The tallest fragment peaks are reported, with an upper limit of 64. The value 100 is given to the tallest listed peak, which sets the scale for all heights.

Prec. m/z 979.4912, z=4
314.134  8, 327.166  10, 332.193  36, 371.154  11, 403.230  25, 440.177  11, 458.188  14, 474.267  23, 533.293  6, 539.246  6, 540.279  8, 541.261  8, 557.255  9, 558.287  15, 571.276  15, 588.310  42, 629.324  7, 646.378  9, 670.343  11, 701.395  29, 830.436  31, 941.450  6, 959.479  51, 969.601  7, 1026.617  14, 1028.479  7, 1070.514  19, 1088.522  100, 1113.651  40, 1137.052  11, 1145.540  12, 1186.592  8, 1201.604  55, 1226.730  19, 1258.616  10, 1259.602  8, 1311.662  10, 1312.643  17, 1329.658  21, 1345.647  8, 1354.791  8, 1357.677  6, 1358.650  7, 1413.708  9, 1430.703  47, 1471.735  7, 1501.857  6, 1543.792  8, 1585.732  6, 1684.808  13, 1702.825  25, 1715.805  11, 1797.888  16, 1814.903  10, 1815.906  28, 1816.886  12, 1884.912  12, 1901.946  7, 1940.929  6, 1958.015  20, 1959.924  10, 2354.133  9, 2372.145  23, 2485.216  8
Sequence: ASSVNVAC[+57.0215]INSNRETVLSGPTDVITQLEEELNAAGQK 99%
Modified residues: carbamidomethylation on C8
Chemical formula: C162H272N48O62S
Monoisotopic mass: 3913.9327 Da
Matched intensity: 71%
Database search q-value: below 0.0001
Observed mass: 3913.936 Da
Marked peaks:
314.134  8 PTD internal, 327.166  10 b4-18, 332.193  36 y3, 371.154  11 GPTD internal, 403.230  25 y4, 440.177  11 ?, 458.188  14 ?, 474.267  23 y5, 533.293  6 ?, 539.246  6 ?, 540.279  8 b6-18, 541.261  8 b6-17, 557.255  9 ?, 558.287  15 b6, 571.276  15 y6-17, 588.310  42 y6, 629.324  7 b7, 646.378  9 ?, 670.343  11 ?, 701.395  29 y7, 830.436  31 y8, 941.450  6 ?, 959.479  51 y9, 969.601  7 ?, 1026.617  14 ?, 1028.479  7 ?, 1070.514  19 y10-18, 1088.522  100 y10, 1113.651  40 ?, 1137.052  11 b22(2+), 1145.540  12 ?, 1186.592  8 b23(2+), 1201.604  55 y11, 1226.730  19 ?, 1258.616  10 ?, 1259.602  8 ?, 1311.662  10 y12-18, 1312.643  17 y12-17, 1329.658  21 y12, 1345.647  8 ?, 1354.791  8 ?, 1357.677  6 b26(2+), 1358.650  7 ?, 1413.708  9 ?, 1430.703  47 y13, 1471.735  7 ?, 1501.857  6 ?, 1543.792  8 y14, 1585.732  6 b15-18, 1684.808  13 b16-18, 1702.825  25 b16, 1715.805  11 ?, 1797.888  16 b17-18, 1814.903  10 ?, 1815.906  28 b17, 1816.886  12 ?, 1884.912  12 b36(2+), 1901.946  7 ?, 1940.929  6 ?, 1958.015  20 ?, 1959.924  10 ?, 2354.133  9 b23-18, 2372.145  23 b23, 2485.216  8 b24

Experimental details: The sample comes from Sordaria macrospora. Experimental condition: strain: R19027 (wild type); genotype: wild type; genome: PRJNA391581; material: mycelium; time: 7 days; medium: BMM liquid medium; method: trypsin digestion, pH 8. The enzyme used for digestion was trypsin.